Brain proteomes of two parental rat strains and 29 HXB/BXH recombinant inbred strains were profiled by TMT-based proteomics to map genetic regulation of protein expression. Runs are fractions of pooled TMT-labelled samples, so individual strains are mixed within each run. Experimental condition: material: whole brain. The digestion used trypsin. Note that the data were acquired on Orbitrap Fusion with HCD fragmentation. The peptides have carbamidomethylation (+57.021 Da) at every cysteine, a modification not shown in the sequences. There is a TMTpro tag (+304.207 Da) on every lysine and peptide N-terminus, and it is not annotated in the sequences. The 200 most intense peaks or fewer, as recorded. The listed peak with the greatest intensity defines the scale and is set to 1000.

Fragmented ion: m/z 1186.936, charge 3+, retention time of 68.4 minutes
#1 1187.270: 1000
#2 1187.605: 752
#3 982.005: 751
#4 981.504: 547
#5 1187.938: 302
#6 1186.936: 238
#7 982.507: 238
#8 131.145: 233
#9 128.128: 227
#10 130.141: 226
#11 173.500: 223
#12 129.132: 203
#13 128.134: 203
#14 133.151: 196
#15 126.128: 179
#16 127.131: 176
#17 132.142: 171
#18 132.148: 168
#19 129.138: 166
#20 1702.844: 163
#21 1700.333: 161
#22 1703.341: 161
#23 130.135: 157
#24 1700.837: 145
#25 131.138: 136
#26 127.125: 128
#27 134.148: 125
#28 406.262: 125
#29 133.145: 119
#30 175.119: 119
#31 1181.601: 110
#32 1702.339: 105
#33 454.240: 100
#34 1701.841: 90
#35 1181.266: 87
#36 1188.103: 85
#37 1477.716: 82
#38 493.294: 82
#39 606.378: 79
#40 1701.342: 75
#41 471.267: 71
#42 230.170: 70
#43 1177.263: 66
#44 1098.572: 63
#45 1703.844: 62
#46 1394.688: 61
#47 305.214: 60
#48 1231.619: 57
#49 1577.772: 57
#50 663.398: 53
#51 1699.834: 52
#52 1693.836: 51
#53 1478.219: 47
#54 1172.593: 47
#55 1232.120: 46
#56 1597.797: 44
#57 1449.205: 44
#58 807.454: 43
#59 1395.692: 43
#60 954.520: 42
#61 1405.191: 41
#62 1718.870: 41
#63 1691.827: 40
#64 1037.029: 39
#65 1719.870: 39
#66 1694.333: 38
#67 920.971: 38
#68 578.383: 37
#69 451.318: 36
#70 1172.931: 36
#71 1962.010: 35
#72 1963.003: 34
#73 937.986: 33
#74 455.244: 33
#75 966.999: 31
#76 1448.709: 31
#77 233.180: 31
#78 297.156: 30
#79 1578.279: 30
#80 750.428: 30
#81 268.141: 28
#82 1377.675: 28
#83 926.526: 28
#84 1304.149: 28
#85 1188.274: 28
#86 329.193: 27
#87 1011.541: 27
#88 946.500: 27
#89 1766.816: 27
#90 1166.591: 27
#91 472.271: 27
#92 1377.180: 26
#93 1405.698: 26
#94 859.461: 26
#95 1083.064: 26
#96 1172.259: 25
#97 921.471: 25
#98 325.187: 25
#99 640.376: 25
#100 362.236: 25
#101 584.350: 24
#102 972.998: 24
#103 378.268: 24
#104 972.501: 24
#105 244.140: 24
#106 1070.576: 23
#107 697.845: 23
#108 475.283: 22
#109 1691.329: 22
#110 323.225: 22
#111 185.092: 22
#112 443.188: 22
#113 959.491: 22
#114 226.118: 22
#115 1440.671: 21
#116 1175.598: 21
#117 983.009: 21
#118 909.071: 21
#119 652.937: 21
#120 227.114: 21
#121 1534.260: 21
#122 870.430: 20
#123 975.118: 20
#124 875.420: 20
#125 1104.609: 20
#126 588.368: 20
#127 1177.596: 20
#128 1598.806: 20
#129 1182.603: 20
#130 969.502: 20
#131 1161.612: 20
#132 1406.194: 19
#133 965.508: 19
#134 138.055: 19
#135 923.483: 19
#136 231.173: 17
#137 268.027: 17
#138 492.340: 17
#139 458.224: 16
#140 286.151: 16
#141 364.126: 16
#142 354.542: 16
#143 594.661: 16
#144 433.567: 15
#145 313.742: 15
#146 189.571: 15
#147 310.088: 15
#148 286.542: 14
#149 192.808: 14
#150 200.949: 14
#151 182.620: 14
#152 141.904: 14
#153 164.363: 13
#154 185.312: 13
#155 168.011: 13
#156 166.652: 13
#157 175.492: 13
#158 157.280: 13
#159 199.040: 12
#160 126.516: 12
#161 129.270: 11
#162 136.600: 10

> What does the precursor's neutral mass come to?
Result 3557.786 Da; calc: (m/z − 1.00728) × 3.

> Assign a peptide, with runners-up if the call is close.
TSLGSGFGSPSVTDSRPLNPSTYSSSTLPAQR
Estimated probability: 99%

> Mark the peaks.
175.119 [y1], 471.267 [y4], 584.350 [y5], 859.461 [y8], 946.500 [y9], 1394.688 [y13], 697.845 [y13^2+], 1718.870 [y16], 937.986 [y17^2+], 1962.010 [y18], 981.504 [y18^2+], 1405.191 [y27^2+], 1448.709 [y28^2+], 406.262 [b1], 493.294 [b2], 606.378 [b3], 663.398 [b4], 750.428 [b5], 807.454 [b6], 954.520 [b7], 1011.541 [b8], 1098.572 [b9], 1597.797 [b14], 920.971 [b16^2+], 969.502 [b17^2+], 1083.064 [b19^2+], 286.151 [y2-NH3], 454.240 [y4-NH3], 972.501 [y18-H2O^2+], 475.283 [b2-H2O], 588.368 [b3-H2O], 1166.591 [b21-NH3^2+], 378.268 [a1], 578.383 [a3], 926.526 [a7], 1070.576 [a9], 1181.266 [precursor-NH3^3+], 1186.936 [precursor^3+], 185.092 [int SP], 244.140 [int SR], 297.156 [int PAQ], 325.187 [int PLN], 305.214 [whole tag], 126.128 [reporter ion], 127.125 [reporter ion], 127.131 [reporter ion], 128.128 [reporter ion], 128.134 [reporter ion], 129.132 [reporter ion], 129.138 [reporter ion], 130.135 [reporter ion], 130.141 [reporter ion], 131.138 [reporter ion], 131.145 [reporter ion], 132.142 [reporter ion], 132.148 [reporter ion], 133.145 [reporter ion], 133.151 [reporter ion], 134.148 [reporter ion], 455.244 [y4-NH3 M+1], 472.271 [y4 M+1], 921.471 [b16^2+ M+1], 972.998 [y18-H2O^2+ M+1], 982.005 [y18^2+ M+1], 982.507 [y18^2+ M+2], 983.009 [y18^2+ M+3], 1181.601 [precursor-NH3^3+ M+1], 1395.692 [y13 M+1], 1405.698 [y27^2+ M+1], 1406.194 [y27^2+ M+2], 1449.205 [y28^2+ M+1], 1598.806 [b14 M+1], 1719.870 [y16 M+1], 1963.003 [y18 M+1]